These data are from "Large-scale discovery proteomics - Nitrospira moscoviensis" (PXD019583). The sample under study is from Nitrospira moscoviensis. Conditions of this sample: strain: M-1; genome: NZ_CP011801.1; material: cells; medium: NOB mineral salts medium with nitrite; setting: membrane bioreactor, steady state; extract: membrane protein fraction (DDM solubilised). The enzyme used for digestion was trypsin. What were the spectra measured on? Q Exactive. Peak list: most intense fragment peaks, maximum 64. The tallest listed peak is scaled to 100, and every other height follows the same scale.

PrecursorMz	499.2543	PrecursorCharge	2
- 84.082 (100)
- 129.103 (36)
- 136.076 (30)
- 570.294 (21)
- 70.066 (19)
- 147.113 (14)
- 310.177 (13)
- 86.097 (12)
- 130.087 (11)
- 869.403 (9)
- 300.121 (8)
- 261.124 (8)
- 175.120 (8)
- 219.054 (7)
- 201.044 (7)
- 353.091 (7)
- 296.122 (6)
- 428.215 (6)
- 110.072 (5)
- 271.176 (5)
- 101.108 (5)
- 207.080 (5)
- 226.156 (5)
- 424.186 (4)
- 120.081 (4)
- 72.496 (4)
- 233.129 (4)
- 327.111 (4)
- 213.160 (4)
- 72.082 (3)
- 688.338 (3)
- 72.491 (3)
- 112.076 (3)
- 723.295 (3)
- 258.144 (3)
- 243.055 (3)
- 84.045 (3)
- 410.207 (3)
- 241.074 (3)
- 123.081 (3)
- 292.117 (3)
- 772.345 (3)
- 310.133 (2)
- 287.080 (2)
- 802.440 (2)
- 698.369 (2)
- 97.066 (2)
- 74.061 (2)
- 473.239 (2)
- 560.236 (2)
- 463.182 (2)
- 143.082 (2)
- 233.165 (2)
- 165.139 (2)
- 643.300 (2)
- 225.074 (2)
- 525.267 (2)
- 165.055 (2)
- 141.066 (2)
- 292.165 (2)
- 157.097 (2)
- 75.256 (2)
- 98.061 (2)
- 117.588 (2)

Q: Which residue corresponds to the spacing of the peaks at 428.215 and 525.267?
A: gap=97.052; residue=proline (P); residue mass=97.053

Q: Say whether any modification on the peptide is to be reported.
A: No.

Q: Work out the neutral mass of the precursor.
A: 996.494 Da; that is (m/z − 1.00728) times 2.

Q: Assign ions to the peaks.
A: immonium P = 70.066; immonium K-17 = 84.082; a1 = 101.108; y1-18 = 129.103; y1-17 = 130.087; immonium Y = 136.076; y1 = 147.113; b2 = 226.156; y2-18 = 292.165; internal PSD = 300.121; y2 = 310.177; b4-18 = 410.207; internal PYY = 424.186; b4 = 428.215; internal SDPY = 463.182; y3 = 473.239; b5 = 525.267; internal PSDPY = 560.236; y4 = 570.294; b6 = 688.338; internal PSDPYY = 723.295; y6 = 772.345; y7 = 869.403

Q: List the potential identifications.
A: KPSDPYYK (near certain)

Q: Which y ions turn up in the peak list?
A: y1, y2, y3, y4, y6 and y7.

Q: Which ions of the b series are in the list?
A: b2, b4, b5 and b6.